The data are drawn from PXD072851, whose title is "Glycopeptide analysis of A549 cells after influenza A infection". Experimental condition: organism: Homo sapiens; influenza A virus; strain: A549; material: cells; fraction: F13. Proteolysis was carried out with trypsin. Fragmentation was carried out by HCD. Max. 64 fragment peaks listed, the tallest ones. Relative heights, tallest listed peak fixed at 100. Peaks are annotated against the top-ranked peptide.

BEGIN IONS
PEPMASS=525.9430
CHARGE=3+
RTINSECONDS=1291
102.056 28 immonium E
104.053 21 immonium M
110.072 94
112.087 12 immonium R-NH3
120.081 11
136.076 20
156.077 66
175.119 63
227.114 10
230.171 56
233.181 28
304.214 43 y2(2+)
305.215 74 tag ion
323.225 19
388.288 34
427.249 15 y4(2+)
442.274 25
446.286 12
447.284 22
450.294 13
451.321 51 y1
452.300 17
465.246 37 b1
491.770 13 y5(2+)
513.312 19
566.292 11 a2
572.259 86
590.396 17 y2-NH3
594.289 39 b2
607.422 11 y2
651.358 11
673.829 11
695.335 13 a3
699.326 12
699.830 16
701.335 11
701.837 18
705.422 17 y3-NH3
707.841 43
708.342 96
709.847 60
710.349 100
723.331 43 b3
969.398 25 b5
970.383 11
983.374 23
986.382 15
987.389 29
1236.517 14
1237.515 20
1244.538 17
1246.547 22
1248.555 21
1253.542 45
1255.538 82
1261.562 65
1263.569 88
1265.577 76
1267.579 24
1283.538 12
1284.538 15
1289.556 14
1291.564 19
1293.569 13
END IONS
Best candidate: (+304.21)-C(+57.02)EEMDRK(+304.21), very high
Mods: a TMTpro tag on the N-terminus, carbamidomethylation on C1 and a TMTpro tag on K7
Molecular formula: C52[13C]14H112N14[15N]4O21S2
Precursor mass error: +1.9 ppm
Bond coverage: 5 of 6
Source protein: V-type proton ATPase 116 kDa subunit a 1 (ATP6V0A1, Q93050)
Residues: 58-64